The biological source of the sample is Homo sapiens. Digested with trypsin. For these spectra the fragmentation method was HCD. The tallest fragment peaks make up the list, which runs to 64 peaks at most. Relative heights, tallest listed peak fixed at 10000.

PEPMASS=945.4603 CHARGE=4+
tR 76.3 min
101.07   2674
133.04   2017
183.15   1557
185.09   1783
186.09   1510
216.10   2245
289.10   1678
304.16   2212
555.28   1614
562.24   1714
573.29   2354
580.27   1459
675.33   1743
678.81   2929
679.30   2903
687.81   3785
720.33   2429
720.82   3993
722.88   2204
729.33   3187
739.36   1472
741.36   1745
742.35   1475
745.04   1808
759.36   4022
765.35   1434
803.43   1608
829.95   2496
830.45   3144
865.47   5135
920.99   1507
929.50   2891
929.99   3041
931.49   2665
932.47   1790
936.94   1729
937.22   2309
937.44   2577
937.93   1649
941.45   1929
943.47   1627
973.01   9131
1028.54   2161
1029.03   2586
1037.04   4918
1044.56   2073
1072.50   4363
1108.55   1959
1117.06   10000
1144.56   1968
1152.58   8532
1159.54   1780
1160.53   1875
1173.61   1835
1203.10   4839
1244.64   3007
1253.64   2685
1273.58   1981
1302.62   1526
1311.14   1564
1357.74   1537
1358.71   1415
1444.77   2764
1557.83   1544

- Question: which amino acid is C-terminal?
  R, that is, arginine.

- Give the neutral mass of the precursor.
  The value is 3777.812 Da, the product of (m/z − 1.00728) and 4.

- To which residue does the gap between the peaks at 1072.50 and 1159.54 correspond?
  Measured gap 87.04 versus residue mass 87.03: a match to serine (S).

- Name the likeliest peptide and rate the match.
  - LPSSSTWGQQSNTTAC[+57.0215]QSQATLSLAEIQKLEEER (secure, 98%)

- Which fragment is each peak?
  immonium Q 101.07 | immonium C(cam) 133.04 | a2 183.15 | int PS 185.09 | int GQ 186.09 | int QS 216.10 | int C[+57.0215]Q 289.10 | y2 304.16 | b6-18 555.28 | y4 562.24 | b6 573.29 | y5 675.33 | y12^2 722.88 | b7-18 741.36 | y19^3 745.04 | b7 759.36 | y6 803.43 | y14^2 829.95 | y14^2 13C 830.45 | y15^2 865.47 | y16-17^2 920.99 | y16^2 929.50 | y7 931.49 | y17^2 973.01 | y18-17^2 1028.54 | y18^2 1037.04 | y8 1044.56 | b10 1072.50 | y19-17^2 1108.55 | y19^2 1117.06 | y20^2 1152.58 | b11 1159.54 | y9 1173.61 | y21^2 1203.10 | y10 1244.64 | y22^2 1253.64 | b12 1273.58 | y11 1357.74 | y12 1444.77 | y13 1557.83